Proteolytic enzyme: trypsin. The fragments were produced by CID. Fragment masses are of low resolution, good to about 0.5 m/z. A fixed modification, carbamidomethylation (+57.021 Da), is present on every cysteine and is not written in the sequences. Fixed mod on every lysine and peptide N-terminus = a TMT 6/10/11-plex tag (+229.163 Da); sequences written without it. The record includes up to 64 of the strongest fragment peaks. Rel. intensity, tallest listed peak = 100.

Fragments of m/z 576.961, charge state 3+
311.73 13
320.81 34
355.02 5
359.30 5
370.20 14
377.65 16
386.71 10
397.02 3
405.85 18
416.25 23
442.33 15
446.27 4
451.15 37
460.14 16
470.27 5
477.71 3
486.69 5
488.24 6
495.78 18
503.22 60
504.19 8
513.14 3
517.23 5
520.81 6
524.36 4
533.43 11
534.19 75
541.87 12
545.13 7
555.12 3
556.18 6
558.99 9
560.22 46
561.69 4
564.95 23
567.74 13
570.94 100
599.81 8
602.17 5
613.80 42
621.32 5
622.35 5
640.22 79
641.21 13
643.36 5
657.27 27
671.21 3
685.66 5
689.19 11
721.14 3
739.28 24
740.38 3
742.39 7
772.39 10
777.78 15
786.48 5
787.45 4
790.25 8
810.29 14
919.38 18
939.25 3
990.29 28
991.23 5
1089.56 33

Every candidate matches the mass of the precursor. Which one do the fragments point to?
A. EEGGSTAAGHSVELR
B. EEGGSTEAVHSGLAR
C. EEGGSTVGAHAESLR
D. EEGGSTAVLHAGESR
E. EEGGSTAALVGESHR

B = EEGGSTEAVHSGLAR. b and y ions that find a matching peak: 15 for A, 26 for B, 15 for C, 13 for D and 13 for E.

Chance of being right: 99%
Assigned peaks: 320.81 is y6++, 370.20 is y7++, 405.85 is y8++, 416.25 is y4, 451.15 is b7-H2O++, 460.14 is b7++ or a2, 488.24 is b2, 495.78 is b8++, 503.22 is y5, 504.19 is y5 iso1, 517.23 is a3, 520.81 is y10++, 570.94 is precursor-H2O+++, 602.17 is b4, 613.80 is b10++, 621.32 is y13++, 640.22 is y6, 641.21 is y6 iso1, 657.27 is b11++, 671.21 is b5-H2O, 689.19 is b5, 739.28 is y7, 740.38 is y7 iso1, 742.39 is b13++, 772.39 is b6-H2O, 777.78 is b14++, 790.25 is b6, 810.29 is y8, 919.38 is b7, 990.29 is b8, 991.23 is b8 iso1, 1089.56 is b9